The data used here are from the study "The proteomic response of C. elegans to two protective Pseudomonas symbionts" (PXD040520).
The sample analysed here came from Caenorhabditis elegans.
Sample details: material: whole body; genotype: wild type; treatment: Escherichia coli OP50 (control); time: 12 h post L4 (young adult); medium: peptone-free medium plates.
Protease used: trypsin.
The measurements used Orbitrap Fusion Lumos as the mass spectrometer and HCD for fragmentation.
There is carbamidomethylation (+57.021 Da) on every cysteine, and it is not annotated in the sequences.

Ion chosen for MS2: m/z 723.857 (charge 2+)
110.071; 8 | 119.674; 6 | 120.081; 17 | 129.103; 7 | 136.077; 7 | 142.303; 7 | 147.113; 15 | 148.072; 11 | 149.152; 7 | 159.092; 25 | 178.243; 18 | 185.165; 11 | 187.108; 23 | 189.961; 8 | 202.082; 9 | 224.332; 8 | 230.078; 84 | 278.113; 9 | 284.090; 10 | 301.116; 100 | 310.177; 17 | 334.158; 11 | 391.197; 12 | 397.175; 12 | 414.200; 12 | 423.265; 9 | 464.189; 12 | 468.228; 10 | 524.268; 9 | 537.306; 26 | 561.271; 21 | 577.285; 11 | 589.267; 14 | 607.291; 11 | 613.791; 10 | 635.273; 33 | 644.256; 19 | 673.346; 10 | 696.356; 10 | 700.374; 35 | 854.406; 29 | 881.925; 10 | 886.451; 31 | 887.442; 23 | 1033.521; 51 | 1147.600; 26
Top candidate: NDALFWYNLYK, 99%
Monoisotopic mass: 1445.6980 Da | Intensity explained: 60% | Backbone bonds with an ion: 9 of 10 | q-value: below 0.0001 | Protein match: Prolyl 4-hydroxylase subunit alpha-1 (dpy-18, Q10576) | Location: 473-483 | Species: Caenorhabditis elegans | Precursor neutral mass: 1445.699 Da
What each peak is: 120.081 Imm-F; 129.103 y1-H2O; 136.077 Imm-Y; 147.113 y1; 159.092 Imm-W; 202.082 a2; 230.078 b2; 278.113 internal YN; 284.090 b3-NH3; 301.116 b3; 310.177 y2; 334.158 internal FW; 391.197 internal YNL; 397.175 b4-NH3; 414.200 b4; 423.265 y3; 537.306 y4; 561.271 b5; 700.374 y5; 886.451 y6; 1033.521 y7